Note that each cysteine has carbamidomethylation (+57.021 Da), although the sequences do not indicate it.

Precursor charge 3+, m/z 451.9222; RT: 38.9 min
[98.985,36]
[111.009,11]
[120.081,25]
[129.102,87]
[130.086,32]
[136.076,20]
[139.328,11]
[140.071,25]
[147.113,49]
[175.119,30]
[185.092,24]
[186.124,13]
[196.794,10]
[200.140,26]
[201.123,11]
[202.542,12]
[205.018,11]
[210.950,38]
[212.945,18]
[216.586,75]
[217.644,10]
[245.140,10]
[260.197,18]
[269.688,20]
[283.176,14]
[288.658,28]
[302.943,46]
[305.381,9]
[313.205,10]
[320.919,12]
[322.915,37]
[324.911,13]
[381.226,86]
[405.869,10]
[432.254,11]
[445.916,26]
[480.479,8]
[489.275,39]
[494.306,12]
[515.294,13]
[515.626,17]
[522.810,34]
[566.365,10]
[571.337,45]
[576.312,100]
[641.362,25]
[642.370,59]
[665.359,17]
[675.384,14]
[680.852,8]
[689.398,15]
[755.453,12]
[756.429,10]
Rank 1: [-17.0265]-QTPGKGLISGKER (99%)
Modifications: cyclisation to pyroglutamate on the N-terminus | Elemental formula: C58H100N18O19 | Matched intensity: 37% | Backbone bonds with an ion: 8 of 12 | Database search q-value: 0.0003 | Source protein: Nucleolar protein 14 (NOP14, P78316) | Organism: Homo sapiens
Peak assignments:
175.12,y1
185.09,a2
245.14,y4(2+)
283.18,int. PGK
288.66,y5(2+)
381.23,y11(3+)
432.25,y3
445.92,precursor-18(3+)
489.28,y4
494.31,y9(2+)
522.81,y10(2+)
566.37,int. PGKGLI
571.34,y11(2+)
576.31,y5
665.36,b7
689.40,y6

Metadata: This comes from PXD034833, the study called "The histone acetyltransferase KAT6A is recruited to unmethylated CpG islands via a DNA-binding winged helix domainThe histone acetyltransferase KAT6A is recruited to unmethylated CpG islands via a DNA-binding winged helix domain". The sample originates from Homo sapiens. Sample details: strain: HEK293; material: cells; extract: FLAG immunoprecipitation. Protein digestion was performed with trypsin. Fragment spectra were generated by HCD and measured on Q Exactive HF.